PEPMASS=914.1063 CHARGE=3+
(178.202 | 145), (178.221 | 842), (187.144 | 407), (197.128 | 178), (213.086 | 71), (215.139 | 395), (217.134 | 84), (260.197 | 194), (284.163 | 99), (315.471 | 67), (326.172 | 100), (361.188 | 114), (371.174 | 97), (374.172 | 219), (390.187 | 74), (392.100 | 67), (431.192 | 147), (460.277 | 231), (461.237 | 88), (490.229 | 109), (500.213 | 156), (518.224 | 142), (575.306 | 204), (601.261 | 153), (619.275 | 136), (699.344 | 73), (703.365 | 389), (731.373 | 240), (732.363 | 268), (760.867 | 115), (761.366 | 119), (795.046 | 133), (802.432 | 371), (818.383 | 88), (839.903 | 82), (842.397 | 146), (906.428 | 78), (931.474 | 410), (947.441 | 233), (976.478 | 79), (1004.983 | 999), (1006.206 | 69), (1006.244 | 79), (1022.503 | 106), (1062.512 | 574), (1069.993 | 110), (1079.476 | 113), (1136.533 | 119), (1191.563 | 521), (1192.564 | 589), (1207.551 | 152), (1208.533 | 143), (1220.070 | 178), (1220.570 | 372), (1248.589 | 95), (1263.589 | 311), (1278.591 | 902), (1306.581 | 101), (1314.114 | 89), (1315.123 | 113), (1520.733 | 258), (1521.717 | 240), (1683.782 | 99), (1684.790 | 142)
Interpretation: ITSGPFEPDLYK[+114.0429]SEMEVQDAELK
Confidence: 0.99
Chemical formula: C120H186N28O43S; Precursor error: +0.8 ppm; Matched intensity: 70%; Bonds covered: 15 of 22; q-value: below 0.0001; Protein: Proliferation-associated protein 2G4 (PA2G4, Q9UQ80); Protein's organism: Homo sapiens; Observed mass: 2739.297 Da; Order not fixed by the main ion series: G4-E7, P8-L10, A20-E21, L22-K23
Identified fragments:
- a2, 187.14
- b2-H2O, 197.13
- int. PD, 213.09
- b2, 215.14
- y2, 260.20
- b3-H2O, 284.16
- int. PDL, 326.17
- int. PFE, 374.17
- int. GPFE, 431.19
- y4, 460.28
- y5, 575.31
- y6, 703.37
- int. PDLYK[+114.0429], 731.37
- b7, 732.36
- y12^2, 760.87
- y12^2 13C, 761.37
- y7, 802.43
- b14^2, 839.90
- y13^2, 842.40
- y8, 931.47
- y15-H2O^2, 947.44
- y16^2, 1004.98
- y9, 1062.51
- y10, 1191.56
- y10 13C, 1192.56
- y20^2, 1220.07
- y20^2 13C, 1220.57
- y21^2, 1263.59
- y11, 1278.59
- y22^2, 1314.11
- y12, 1520.73
- y13, 1683.78
- y13 13C, 1684.79

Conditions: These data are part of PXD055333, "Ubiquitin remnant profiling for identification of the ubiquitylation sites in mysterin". Organism: Homo sapiens. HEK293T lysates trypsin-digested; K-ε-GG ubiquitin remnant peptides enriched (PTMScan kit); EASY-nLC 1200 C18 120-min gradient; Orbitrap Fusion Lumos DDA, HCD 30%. The sample: strain: HEK293T; material: cells; genotype: mysterin RING finger mutant (H4014N) overexpression; extract: K-ε-GG ubiquitin remnant peptide enrichment. Enzymatic digestion was performed using trypsin. Instrument and fragmentation method: Orbitrap Fusion Lumos, HCD.